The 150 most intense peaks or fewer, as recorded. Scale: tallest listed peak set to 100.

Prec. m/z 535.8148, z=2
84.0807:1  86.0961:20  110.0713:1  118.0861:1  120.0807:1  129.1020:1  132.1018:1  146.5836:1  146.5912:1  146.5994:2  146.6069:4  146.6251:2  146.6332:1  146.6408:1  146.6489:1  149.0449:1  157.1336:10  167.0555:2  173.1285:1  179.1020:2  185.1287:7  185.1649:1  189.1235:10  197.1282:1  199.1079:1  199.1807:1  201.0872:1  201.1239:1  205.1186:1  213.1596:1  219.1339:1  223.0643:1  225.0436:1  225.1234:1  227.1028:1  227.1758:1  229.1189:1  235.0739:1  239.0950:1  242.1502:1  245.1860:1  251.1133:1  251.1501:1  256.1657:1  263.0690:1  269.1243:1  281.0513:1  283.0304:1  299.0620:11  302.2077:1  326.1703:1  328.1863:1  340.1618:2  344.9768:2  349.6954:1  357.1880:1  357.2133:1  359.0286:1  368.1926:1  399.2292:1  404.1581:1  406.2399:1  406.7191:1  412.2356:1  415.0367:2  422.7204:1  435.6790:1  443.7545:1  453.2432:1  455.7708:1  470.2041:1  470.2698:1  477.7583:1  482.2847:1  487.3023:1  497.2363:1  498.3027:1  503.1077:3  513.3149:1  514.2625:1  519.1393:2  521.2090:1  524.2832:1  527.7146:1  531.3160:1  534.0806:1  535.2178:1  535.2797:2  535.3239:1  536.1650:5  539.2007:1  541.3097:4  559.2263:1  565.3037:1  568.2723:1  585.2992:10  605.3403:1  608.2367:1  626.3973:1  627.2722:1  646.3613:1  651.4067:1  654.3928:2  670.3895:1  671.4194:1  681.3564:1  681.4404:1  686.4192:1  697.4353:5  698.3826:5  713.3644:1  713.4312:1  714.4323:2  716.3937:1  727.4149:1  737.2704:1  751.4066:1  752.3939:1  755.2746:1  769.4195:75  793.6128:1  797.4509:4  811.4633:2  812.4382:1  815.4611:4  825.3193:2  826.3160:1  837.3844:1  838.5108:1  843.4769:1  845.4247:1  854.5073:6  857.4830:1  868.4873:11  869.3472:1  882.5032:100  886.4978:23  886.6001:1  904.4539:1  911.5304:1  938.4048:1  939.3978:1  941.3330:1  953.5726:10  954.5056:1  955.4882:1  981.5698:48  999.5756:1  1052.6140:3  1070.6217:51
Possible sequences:
* ALAERLDIVA, secure, 99%
Chemical formula: C47H83N13O15; Precursor mass error: +1.8 ppm; Intensity explained: 77%; Bond coverage: 9 of 9; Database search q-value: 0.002; Source protein: Biogenesis of lysosome-related organelles complex 1 subunit 3 (BLOC1S3, Q6QNY0); Precursor neutral mass: 1069.615 Da; Stretches of unproven order: none
Fragment ions: 189.1235 (y2); 302.2077 (y3); 686.4192 (y6); 815.4611 (y7); 886.4978 (y8); 443.7545 (y8 2+); 999.5756 (y9); 185.1287 (b2); 256.1657 (b3); 541.3097 (b5); 654.3928 (b6); 769.4195 (b7); 882.5032 (b8); 981.5698 (b9); 797.4509 (y7-H2O); 868.4873 (y8-H2O); 524.2832 (b5-NH3); 751.4066 (b7-H2O); 752.3939 (b7-NH3); 482.2847 (b9-H2O 2+); 157.1336 (a2); 513.3149 (a5); 626.3973 (a6); 854.5073 (a8); 953.5726 (a9); 1070.6217 (precursor); 185.1649 (internal IV-CO); 201.0872 (internal AE); 201.1239 (internal LD-CO); 213.1596 (internal IV); 229.1189 (internal LD); 328.1863 (internal DIV); 357.1880 (internal AER); 470.2698 (internal LAER); 498.3027 (internal RLDI); 514.2625 (internal ERLD); 86.0961 (Imm-L/I)

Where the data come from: The sample material stems from Homo sapiens. Experimental condition: run type: fraction series; strain: SK-N-MC expressing HLA-A*02:01; material: cells; health: Ewing sarcoma; treatment: untreated; extract: HLA class I peptides (bb7.2 immunoprecipitation); fraction: 2. No enzymatic digestion preceded the measurement of these peptides. Data were collected on Orbitrap Fusion.